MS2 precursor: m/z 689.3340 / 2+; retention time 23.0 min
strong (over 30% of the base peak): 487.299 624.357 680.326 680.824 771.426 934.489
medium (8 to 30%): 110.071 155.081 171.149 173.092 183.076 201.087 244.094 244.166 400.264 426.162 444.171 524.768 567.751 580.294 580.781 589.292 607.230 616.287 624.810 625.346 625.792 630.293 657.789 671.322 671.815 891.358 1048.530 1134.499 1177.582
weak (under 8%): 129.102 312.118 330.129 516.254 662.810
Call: EAENYFHSRPK, 0.99
Chemical formula: C61H88N18O19 | Mass error: +4.4 ppm | Protein's organism: Rattus norvegicus | Neutral mass: 1376.653 Da
Annotation: y2 +PK (244.166) | y3 +R (400.264) | y4 +S (487.299) | y5 +H (624.357) | y6 +F (771.426) | y7 +Y (934.489) | y8 +N (1048.530) | y8++ (524.768) | y9 +E (1177.582) | y9++ (589.292) | y10++ +A (624.810) | b2 +EA (201.087) | b3 +E (330.129) | b4 +N (444.171) | b5 +Y (607.230) | b7 +FH (891.358) | b9 +SR (1134.499) | b9++ (567.751) | y1-H2O (129.102) | y8-NH3++ (516.254) | y9-NH3++ (580.781) | b2-H2O (183.076) | b3-H2O (312.118) | b4-H2O (426.162) | a2 (173.092) | precursor-H2O++ (680.326) | precursor-NH3++ (680.824) | internal EN (244.094) | imm H (110.071)

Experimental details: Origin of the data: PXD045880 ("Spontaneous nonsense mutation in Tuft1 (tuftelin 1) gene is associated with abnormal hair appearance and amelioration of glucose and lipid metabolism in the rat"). Species sampled: Rattus norvegicus. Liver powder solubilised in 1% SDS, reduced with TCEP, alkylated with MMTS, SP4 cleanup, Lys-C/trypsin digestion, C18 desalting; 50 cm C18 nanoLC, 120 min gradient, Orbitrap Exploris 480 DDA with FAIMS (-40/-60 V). Experimental condition: strain: BXH6 recombinant inbred; material: liver; genotype: wild type. Proteins were subjected to digestion with trypsin. Instrument: Orbitrap Exploris 480; fragmentation: HCD.